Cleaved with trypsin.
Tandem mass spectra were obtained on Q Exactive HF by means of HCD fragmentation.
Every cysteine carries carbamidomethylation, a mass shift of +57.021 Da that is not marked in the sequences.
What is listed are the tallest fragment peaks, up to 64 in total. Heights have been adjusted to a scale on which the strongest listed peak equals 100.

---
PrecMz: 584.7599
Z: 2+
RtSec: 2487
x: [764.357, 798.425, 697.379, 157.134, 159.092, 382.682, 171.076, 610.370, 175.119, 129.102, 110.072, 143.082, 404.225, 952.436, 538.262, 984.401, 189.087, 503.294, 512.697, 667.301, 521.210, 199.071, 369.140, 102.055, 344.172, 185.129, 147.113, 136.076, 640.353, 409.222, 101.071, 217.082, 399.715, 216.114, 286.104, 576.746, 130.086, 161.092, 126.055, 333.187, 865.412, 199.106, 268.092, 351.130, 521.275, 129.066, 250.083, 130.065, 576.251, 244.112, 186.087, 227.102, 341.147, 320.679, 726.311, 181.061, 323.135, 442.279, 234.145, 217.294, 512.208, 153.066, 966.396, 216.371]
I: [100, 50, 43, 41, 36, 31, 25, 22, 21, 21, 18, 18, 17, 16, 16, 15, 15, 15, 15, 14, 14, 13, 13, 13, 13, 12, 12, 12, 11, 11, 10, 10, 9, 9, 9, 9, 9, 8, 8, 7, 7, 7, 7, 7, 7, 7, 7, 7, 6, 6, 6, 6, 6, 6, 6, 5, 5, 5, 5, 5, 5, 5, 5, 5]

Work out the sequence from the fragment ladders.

The precursor m/z of 584.7599 at charge 2+ translates to a neutral mass of 1167.505 Da.

y series, read from the C-terminus, starting from water plus a proton (19.018):
y1 175.119: +156.101 = R
y3 409.222: +234.103 = tentatively A + Y, or F + S, or H + P, order unknown
y4 538.262: +129.040 = E
y5 667.301: +129.039 = E
y6 764.357: +97.056 = P
y7 865.412: +101.055 = T
y8 952.436: +87.024 = S
MH+ - last y ion: 216.08 = tentatively D + T, or E + S, order unknown

What the steps support is [gap 216.08]STPEE[gap 234.103]R; they leave the rest open.

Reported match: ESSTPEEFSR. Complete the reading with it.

ES weighs 216.075, for the gap of 216.08.
FS weighs 234.100, for the gap of 234.103.
Whole peptide: calculated 1167.504 Da, measured 1167.505.

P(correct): 99%
Identified fragments: 175.12 y1 | 409.22 y3 | 538.26 y4 | 667.30 y5 | 764.36 y6 | 382.68 y6^2+ | 865.41 y7 | 952.44 y8 | 217.08 b2 | 199.07 b2-H2O | 286.10 b3-H2O | 102.06 a1 | 189.09 a2 | 576.25 precursor-NH3^2+
Probably co-isolated: GAGWTGHVAGTR, charge 2, m/z 585.29; its peaks: 129.07 b2 | 186.09 b3 | 333.19 y3 | 404.23 y4 | 503.29 y5 | 640.35 y6 | 697.38 y7 | 798.43 y8